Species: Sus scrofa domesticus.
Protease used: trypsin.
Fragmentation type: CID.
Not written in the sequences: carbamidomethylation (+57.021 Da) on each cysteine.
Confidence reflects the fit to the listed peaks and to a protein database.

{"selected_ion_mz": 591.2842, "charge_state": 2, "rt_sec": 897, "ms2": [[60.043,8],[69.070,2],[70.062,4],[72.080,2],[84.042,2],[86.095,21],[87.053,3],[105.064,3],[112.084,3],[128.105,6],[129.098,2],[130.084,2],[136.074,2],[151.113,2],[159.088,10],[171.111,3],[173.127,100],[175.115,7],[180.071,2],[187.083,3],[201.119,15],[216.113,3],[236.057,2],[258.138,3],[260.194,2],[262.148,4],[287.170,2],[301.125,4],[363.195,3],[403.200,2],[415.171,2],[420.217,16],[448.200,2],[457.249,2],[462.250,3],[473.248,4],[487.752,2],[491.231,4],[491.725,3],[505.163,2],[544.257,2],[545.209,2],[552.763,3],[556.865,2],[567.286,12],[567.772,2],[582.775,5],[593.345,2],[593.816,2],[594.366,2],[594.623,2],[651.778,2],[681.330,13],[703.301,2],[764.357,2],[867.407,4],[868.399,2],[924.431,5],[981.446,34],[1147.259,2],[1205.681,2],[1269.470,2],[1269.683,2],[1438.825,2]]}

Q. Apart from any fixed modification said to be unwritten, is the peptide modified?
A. No.

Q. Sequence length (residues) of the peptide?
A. Peptide length = 11 residues.

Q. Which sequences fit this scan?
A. SIGGWNFGTSR
Estimated confidence: 99%

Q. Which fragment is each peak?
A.
a1 60.043
L/I immonium 86.095
W immonium 159.088
internal-IG 171.111
a2 173.127
y1 175.115
b2 201.119
y2 262.148
internal-WN 301.125
y3 363.195
y4-NH3 403.200
internal-GGWN 415.171
y4 420.217
y9^2+ 491.231
y5 567.286
p-NH3^2+ 582.775
y6 681.330
y7 867.407
y8 924.431
y9 981.446